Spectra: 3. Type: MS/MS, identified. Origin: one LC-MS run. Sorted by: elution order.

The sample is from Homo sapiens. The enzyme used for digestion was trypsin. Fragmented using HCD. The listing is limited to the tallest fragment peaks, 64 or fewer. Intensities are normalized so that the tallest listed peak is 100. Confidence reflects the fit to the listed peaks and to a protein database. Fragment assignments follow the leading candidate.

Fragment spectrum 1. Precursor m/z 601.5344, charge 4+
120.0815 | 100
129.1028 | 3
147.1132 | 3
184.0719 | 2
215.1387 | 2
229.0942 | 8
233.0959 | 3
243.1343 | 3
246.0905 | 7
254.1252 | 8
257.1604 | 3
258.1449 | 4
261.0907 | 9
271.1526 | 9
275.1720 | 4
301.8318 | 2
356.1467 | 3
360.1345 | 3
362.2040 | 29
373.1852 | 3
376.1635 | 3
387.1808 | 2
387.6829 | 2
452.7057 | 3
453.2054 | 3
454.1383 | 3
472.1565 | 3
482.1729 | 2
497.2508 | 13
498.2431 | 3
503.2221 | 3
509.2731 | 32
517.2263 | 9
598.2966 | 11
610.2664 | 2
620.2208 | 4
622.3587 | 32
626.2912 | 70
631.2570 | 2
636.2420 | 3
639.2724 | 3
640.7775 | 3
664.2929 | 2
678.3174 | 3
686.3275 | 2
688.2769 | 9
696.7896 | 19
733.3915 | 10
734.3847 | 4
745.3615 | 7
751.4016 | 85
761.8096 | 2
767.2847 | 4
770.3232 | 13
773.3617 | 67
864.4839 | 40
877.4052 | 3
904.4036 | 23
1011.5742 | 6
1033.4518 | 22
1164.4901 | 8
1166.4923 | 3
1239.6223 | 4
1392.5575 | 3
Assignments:
147.1132 y1+
275.1720 y2+
362.2040 y3+
509.2731 y4+
622.3587 y5+
751.4016 y6+
864.4839 y7+
271.1526 b2+
497.2508 b4+
626.2912 b5+
773.3617 b6+
387.1808 b6++
904.4036 b7+
452.7057 b7++
1033.4518 b8+
517.2263 b8++
1164.4901 b9+
1392.5575 b11+
696.7896 b11++
770.3232 b12++
129.1028 y1-H2O+
257.1604 y2-H2O+
258.1449 y2-NH3+
733.3915 y6-H2O+
254.1252 b2-NH3+
631.2570 b10-NH3++
688.2769 b11-NH3++
761.8096 b12-NH3++
598.2966 a5+
745.3615 a6+
215.1387 internal IE-CO
229.0942 internal NN
233.0959 internal ME-CO
243.1343 internal IE
246.0905 internal MN
261.0907 internal ME
356.1467 internal PEE
360.1345 internal MNN
376.1635 internal NNF
120.0815 immonium F
453.2054 b7++ iso1
Peptide matches:
* NRPEEFMEMNNFIELFSQK: confident
Modifications: none | Chemical formula: C106H159N27O33S2 | From protein: Sorting nexin-7 (SNX7, Q9UNH6) | Taxon: Homo sapiens | Order not fixed by the main ion series: N1-R2, P3-E4

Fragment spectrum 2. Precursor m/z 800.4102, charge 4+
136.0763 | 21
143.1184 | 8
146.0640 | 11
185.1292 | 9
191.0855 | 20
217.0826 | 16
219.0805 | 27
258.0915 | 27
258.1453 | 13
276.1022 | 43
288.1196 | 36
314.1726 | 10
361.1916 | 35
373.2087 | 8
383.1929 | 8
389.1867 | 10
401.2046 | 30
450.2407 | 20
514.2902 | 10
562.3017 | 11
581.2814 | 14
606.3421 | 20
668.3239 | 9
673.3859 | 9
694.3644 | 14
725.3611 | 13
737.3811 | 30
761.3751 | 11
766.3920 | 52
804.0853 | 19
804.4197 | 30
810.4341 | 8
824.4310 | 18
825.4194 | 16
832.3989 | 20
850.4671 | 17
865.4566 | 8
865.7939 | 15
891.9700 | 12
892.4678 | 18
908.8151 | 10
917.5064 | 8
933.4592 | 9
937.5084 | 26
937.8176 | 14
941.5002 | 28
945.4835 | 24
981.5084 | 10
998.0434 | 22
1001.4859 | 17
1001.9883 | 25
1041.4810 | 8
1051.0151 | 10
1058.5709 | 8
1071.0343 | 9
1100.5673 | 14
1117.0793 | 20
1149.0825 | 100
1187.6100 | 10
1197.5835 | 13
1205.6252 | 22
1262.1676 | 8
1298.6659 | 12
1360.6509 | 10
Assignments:
606.3421 y5+
737.3811 y6+
850.4671 y7+
981.5084 y8+
1197.5835 y10+
1360.6509 y11+
1001.4859 y16++
1051.0151 y17++
1149.0825 y19++
766.3920 y19+++
1205.6252 y20++
804.0853 y20+++
1262.1676 y21++
865.4566 y22+++
219.0805 b2+
276.1022 b3+
389.1867 b4+
673.3859 y6-CH4SO+
917.5064 y8-CH4SO+
1117.0793 y19-CH4SO++
258.0915 b3-H2O+
191.0855 a2+
361.1916 a4+
185.1292 internal AL
217.0826 internal SE
258.1453 internal SGL
288.1196 internal SEA
314.1726 internal EAL
401.2046 internal LSEA
562.3017 internal PVVHE
725.3611 internal PVVHEY
136.0763 immonium Y
804.4197 y20+++ iso1
865.7939 y22+++ iso1
1001.9883 y16++ iso1
Peptide matches:
* MSGLSEALLPVVHEYVLYSEMLMGVM[Oxidation]KR: confident
Modifications: oxidation on M26 | Chemical formula: C142H232N34O41S4 | From protein: Sorting nexin-7 (SNX7, Q9UNH6) | Taxon: Homo sapiens | Order not fixed by the main ion series: M1-S2, S5-E6, P10-V11, H13-L17, S19-E20, G24-R28

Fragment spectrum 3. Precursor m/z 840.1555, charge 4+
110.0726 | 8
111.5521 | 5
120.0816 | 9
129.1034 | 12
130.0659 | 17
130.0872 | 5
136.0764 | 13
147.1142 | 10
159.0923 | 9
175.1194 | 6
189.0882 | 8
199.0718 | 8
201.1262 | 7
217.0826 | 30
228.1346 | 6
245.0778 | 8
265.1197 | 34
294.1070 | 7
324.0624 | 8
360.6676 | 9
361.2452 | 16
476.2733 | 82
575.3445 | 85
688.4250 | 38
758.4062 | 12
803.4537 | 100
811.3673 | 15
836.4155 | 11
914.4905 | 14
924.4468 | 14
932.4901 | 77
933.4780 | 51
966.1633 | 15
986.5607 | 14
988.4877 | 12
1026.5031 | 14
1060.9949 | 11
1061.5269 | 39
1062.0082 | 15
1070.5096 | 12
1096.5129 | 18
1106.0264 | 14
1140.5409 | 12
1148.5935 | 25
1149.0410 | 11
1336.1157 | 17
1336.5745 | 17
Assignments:
147.1142 y1+
361.2452 y3+
476.2733 y4+
575.3445 y5+
688.4250 y6+
803.4537 y7+
932.4901 y8+
1061.5269 y9+
1149.0410 b19++
129.1034 y1-H2O+
130.0872 y1-NH3+
914.4905 y8-H2O+
811.3673 b13-H2O++
924.4468 b15-H2O++
1060.9949 b17-H2O++
1096.5129 b18-H2O++
1140.5409 b19-NH3++
265.1197 a2+
189.0882 internal SE-CO
199.0718 internal SE-H2O
217.0826 internal SE
245.0778 internal DE
110.0726 immonium H
120.0816 immonium F
136.0764 immonium Y
159.0923 immonium W
Peptide matches:
* EYFDEMKEYGPIHILWSASEEDLVDTLK: probable
Modifications: none | Chemical formula: C153H225N33O50S | From protein: Sorting nexin-7 (SNX7, Q9UNH6) | Taxon: Homo sapiens | Order not fixed by the main ion series: E1-S19, T26-L27